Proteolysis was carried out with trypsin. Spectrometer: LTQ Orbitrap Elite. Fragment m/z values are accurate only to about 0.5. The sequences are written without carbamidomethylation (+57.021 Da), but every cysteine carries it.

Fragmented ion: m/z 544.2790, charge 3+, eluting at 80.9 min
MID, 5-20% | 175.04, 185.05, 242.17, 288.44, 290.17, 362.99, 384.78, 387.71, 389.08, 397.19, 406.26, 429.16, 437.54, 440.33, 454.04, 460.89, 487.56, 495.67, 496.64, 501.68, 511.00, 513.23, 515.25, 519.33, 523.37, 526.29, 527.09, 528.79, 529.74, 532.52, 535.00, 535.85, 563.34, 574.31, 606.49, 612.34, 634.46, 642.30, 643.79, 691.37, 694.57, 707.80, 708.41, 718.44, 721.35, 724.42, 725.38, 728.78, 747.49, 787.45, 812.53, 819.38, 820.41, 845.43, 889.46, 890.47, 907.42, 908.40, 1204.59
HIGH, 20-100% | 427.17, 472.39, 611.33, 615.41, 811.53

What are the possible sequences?
TDGKGDFVSLALHDR
Conf.: 0.99

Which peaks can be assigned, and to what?
y13+++ 472.39 | y5 611.33 | y11++ 615.41 | y3 427.17 | y7 811.53 | y13++ 707.80 | y6 724.42 | y7++ 406.26 | y9++ 529.74 | b6 574.31 | y1 175.04 | y6++ 362.99 | y7 isotope 812.53 | y4-NH3 523.37 | y5 isotope 612.34 | y7-H2O++ 397.19 | b14++ 728.78 | y2 290.17 | y6 isotope 725.38 | b9-H2O 889.46 | b7 721.35 | b12 1204.59 | b9 907.42 | y11-H2O++ 606.49

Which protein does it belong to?
Agrin (AGRN, A0A8C0Q319), residues 1712 to 1726; the same sequence is also encoded elsewhere (other genes: 3).

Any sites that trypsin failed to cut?
The peptide has 1, after K4.